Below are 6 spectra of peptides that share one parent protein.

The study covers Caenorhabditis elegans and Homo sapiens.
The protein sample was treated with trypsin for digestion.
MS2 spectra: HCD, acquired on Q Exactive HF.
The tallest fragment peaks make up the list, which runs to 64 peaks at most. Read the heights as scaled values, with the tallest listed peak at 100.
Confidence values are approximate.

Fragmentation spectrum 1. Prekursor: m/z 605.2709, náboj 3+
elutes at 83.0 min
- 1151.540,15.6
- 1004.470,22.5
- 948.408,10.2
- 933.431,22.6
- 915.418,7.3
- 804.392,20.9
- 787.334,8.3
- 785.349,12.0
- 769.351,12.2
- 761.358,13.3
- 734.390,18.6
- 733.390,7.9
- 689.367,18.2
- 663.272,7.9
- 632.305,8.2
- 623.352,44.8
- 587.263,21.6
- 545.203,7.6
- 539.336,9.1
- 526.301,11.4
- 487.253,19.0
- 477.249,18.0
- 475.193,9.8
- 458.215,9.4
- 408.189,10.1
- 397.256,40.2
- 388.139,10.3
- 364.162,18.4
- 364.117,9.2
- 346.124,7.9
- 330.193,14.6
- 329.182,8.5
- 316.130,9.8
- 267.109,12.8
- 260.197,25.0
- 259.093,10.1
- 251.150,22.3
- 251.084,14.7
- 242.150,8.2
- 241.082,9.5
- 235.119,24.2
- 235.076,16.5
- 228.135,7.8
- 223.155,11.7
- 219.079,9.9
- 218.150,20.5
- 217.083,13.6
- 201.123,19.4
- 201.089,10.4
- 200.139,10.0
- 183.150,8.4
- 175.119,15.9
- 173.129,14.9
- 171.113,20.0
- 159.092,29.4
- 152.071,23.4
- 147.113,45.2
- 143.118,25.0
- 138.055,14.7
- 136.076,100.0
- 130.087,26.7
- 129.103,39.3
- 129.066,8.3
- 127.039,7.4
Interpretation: VAM[Oxidation]SEEFAEDYEHLK - near certain, 99%
Peak annotations: y(1)-H2O (129.103) | y(1)-NH3 (130.087) | immonium Y (136.076) | a(2) (143.118) | y(1) (147.113) | b(2) (171.113) | y(2) (260.197) | int SEE (346.124) | int M[Oxidation]SE (364.117) | y(3) (397.256) | y(7)-H2O++ (458.215) | y(4) (526.301) | int DYEH (545.203) | b(6) (663.272) | y(5) (689.367) | y(6) (804.392) | y(7)-H2O (915.418) | y(7) (933.431) | y(8) (1004.470) | y(9) (1151.540)

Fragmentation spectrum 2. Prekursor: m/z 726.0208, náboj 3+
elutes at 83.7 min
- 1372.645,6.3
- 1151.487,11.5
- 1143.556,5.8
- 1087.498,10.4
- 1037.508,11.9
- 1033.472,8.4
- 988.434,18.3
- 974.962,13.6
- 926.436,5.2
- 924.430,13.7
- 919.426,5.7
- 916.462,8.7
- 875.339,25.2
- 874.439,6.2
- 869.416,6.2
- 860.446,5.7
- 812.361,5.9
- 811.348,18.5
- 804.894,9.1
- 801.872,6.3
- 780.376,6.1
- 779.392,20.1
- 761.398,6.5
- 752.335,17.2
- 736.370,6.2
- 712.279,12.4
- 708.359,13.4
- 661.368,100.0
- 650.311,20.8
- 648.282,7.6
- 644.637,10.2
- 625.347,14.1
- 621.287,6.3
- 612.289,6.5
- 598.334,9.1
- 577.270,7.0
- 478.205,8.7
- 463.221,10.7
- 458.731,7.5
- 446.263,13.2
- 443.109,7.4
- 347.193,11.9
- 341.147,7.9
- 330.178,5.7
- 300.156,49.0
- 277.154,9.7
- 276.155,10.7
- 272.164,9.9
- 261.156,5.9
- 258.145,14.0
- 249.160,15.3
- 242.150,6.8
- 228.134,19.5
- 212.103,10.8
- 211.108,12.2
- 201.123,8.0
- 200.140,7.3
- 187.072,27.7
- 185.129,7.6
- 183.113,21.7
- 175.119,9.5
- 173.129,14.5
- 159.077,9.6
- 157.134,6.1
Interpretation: LNPNEHVDNLNHAFDVAEK - near certain, 99%
Peak annotations: a(2) (200.140) | b(2)-NH3 (211.108) | b(2) (228.134) | y(2)-H2O (258.145) | y(2) (276.155) | int PNE (341.147) | y(3) (347.193) | y(4) (446.263) | y(8)++ (458.731) | int PNEH (478.205) | int PNEHV (577.270) | y(17)+++ (650.311) | y(6) (708.359) | y(13)++ (736.370) | y(7) (779.392) | y(14)++ (804.894) | y(15)++ (869.416) | y(8) (916.462) | b(8) (919.426) | y(16)++ (926.436) | y(17)++ (974.962) | b(9) (1033.472) | y(12) (1372.645)
Probably mixed in: DALYIYSEM[Oxidation]SDK, charge 2, m/z 725.83; its peaks: b(2) (187.072) | b(3) (300.156) | b(4) (463.221) | y(6) (712.279) | y(8) (988.434) | y(9) (1151.487)

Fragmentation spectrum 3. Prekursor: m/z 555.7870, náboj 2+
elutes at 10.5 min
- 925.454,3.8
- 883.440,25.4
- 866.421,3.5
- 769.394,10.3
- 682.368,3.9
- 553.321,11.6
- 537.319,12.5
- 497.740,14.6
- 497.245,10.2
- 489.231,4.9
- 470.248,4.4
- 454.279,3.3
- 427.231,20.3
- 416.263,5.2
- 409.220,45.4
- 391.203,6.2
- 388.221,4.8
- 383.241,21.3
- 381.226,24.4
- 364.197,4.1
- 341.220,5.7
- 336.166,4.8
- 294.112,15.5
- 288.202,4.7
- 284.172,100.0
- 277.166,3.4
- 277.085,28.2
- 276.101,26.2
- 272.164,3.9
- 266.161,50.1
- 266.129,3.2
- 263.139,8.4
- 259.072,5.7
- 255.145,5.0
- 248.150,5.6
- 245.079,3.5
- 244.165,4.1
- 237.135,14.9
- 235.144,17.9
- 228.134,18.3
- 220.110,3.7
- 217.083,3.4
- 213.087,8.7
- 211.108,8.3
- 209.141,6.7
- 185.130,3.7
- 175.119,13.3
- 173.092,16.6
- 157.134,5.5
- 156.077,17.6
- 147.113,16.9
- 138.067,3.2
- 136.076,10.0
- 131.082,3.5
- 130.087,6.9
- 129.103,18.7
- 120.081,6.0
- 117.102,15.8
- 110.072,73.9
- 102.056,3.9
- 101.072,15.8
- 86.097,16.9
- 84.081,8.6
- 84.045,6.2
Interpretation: VQNSEHQLR - near certain, 99%
Peak annotations: immonium E-H2O (84.045) | immonium L/I (86.097) | immonium Q (101.072) | immonium E (102.056) | immonium H (110.072) | y(1) (175.119) | b(2)-NH3 (211.108) | b(2) (228.134) | y(4)++ (277.166) | y(2) (288.202) | y(3) (416.263) | y(8)-H2O++ (497.245) | y(8)-NH3++ (497.740) | y(4) (553.321) | y(5) (682.368) | y(6) (769.394) | y(7)-NH3 (866.421) | y(7) (883.440)

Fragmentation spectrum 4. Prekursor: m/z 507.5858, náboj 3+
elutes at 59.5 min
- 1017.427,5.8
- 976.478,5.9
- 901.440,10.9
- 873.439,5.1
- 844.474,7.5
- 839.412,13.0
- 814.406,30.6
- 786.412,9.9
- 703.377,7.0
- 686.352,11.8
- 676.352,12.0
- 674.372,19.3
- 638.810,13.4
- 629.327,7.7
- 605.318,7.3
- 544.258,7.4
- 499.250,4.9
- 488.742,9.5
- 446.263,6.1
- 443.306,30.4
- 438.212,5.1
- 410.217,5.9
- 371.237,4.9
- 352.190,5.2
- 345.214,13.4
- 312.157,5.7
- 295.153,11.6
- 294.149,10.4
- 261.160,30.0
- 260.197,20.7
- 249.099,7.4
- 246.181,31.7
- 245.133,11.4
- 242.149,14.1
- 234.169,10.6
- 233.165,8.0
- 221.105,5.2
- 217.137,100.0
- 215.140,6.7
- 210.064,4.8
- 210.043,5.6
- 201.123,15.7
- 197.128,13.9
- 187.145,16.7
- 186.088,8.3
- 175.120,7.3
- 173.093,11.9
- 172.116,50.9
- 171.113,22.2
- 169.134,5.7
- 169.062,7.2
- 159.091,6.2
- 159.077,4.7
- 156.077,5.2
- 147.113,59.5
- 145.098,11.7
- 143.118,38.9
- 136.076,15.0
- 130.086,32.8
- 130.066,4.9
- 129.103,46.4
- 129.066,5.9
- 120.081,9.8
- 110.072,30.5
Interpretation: MITAQHYASEEIK - near certain, 99%
Peak annotations: immonium H (110.072) | y(1)-H2O (129.103) | y(1)-NH3 (130.086) | immonium Y (136.076) | y(1) (147.113) | a(2) (217.137) | b(2) (245.133) | y(2) (260.197) | int TAQH (438.212) | y(8)++ (488.742) | y(9)-NH3++ (544.258) | y(5) (605.318) | y(11)++ (638.810) | y(6) (676.352) | y(12)-H2O++ (686.352) | y(7) (839.412) | y(8) (976.478)

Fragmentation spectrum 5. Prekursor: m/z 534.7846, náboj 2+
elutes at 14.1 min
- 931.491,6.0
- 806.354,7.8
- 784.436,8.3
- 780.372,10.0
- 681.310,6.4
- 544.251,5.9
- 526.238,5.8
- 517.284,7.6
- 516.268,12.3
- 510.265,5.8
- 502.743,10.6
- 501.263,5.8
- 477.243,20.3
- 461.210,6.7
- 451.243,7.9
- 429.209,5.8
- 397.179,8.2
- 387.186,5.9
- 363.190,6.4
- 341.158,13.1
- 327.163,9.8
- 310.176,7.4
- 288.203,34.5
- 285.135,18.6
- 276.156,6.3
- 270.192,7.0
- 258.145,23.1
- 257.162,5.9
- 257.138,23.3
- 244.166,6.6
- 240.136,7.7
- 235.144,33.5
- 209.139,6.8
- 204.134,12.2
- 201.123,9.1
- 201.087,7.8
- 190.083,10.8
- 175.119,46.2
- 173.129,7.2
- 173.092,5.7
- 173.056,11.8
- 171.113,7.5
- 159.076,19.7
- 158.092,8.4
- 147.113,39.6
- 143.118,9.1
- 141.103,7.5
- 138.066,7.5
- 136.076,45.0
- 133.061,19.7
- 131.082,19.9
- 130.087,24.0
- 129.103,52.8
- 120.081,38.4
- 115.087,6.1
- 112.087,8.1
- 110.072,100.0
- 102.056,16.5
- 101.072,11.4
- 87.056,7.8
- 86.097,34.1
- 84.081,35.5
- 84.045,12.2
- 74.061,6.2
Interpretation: HFASTHIQK - near certain, 99%
Peak annotations: immonium T (74.061) | immonium Q-NH3 (84.045) | immonium K-NH3 (84.081) | immonium L/I (86.097) | immonium Q (101.072) | immonium H (110.072) | immonium F (120.081) | y(1)-H2O (129.103) | y(1)-NH3 (130.087) | y(1) (147.113) | a(2) (257.138) | y(2)-H2O (257.162) | y(2)-NH3 (258.145) | b(2) (285.135) | b(6)++ (341.158) | b(5)-H2O (526.238) | b(5) (544.251) | b(6) (681.310) | y(7) (784.436) | y(8) (931.491)

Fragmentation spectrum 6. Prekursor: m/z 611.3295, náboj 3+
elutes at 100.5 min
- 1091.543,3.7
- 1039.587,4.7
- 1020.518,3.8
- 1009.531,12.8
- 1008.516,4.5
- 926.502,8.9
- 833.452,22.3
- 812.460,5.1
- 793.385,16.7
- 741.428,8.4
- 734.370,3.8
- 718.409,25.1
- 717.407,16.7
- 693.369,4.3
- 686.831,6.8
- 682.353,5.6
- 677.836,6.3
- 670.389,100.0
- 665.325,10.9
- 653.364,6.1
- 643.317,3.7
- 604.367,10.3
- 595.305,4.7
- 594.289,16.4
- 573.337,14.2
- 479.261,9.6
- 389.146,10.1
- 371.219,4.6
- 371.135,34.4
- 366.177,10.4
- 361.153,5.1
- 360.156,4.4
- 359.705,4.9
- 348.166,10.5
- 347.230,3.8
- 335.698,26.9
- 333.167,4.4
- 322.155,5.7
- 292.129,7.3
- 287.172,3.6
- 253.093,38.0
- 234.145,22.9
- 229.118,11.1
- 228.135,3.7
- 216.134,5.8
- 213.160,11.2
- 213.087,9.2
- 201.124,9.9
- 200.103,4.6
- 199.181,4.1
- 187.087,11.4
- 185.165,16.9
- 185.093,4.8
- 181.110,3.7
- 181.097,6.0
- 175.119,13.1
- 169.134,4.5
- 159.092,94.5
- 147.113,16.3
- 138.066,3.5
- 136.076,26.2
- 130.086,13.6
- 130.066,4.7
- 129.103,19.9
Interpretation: HDLLDAQINAHGSLLSK - near certain, 99%
Peak annotations: y(1)-H2O (129.103) | y(1)-NH3 (130.086) | y(1) (147.113) | y(2)-H2O (216.134) | y(2) (234.145) | b(2) (253.093) | b(6)++ (333.167) | y(3) (347.230) | b(3)-H2O (348.166) | b(3) (366.177) | y(7)++ (371.219) | b(4) (479.261) | b(5) (594.289) | y(6) (604.367) | b(12)++ (643.317) | b(6) (665.325) | b(13)-H2O++ (677.836) | b(13)++ (686.831) | b(14)-H2O++ (734.370) | y(7) (741.428) | b(7) (793.385) | y(8) (812.460) | y(9) (926.502) | b(9) (1020.518) | y(10) (1039.587) | b(10) (1091.543)

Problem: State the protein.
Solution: Spectrin beta chain (sma-1, G5EFW3, Caenorhabditis elegans).